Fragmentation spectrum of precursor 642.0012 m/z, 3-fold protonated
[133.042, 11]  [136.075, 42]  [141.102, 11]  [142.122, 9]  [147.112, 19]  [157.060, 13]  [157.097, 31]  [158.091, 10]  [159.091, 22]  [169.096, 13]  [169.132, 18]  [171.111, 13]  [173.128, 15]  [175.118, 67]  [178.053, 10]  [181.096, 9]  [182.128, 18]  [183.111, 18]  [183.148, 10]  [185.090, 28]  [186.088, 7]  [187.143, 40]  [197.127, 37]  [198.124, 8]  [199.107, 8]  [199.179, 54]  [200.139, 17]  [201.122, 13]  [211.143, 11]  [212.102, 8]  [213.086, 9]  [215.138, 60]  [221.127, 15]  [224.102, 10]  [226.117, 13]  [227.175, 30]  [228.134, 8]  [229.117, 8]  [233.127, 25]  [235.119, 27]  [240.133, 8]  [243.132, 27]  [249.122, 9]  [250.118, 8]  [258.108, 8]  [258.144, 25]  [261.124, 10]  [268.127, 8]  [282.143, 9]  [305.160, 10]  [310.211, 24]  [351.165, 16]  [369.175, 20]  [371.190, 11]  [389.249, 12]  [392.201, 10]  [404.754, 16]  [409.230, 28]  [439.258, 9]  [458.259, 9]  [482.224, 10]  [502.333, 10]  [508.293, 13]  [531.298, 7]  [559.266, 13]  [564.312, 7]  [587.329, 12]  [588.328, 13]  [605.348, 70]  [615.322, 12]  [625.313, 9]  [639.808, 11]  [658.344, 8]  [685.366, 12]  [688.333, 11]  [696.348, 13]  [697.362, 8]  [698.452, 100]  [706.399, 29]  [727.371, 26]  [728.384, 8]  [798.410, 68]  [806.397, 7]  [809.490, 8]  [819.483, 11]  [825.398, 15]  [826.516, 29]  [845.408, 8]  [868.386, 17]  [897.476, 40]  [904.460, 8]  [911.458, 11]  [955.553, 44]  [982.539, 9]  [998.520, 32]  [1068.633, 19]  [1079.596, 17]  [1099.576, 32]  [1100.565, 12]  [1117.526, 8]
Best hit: LLIETDC[Carbamidomethyl]PYLTPVPHR
Confidence in the match: 0.99
Other possibilities: nothing close
PTMs: carbamidomethylation on C7 | Explained intensity: 24% | Neutral mass: 1922.982 Da | Order taken from the database: I3-D6, P14-H15
Interpreted peaks:
- 133.04: imm. C(cam)
- 136.08: imm. Y
- 158.09: y(1)-17
- 175.12: y(1)
- 199.18: a(2)
- 227.18: b(2)
- 392.20: y(3)-17
- 409.23: y(3)
- 508.29: y(4)
- 531.30: y(9)-18^2
- 588.33: y(5)-17
- 605.35: y(5)
- 685.37: b(6)
- 706.40: y(6)
- 819.48: y(7)
- 845.41: b(7)
- 982.54: y(8)
- 1079.60: y(9)
Probable second peptide in the scan: LTIEQPVLTLR/2 at m/z 641.89, with b(2) 215.14, y(3) 389.25, y(4) 502.33, y(6) 698.45, y(7) 826.52, y(8) 955.55, y(9) 1068.63

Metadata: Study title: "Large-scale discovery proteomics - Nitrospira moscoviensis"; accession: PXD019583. Species: Nitrospira moscoviensis. Sample details: run type: fraction series; strain: M-1; genome: NZ_CP011801.1; material: cells; medium: NOB mineral salts medium with nitrite; setting: membrane bioreactor, steady state; extract: soluble protein fraction, high pH reversed-phase fractionated; fraction: high pH fraction 6. Digest: trypsin. Mass spectrometer used: Q Exactive.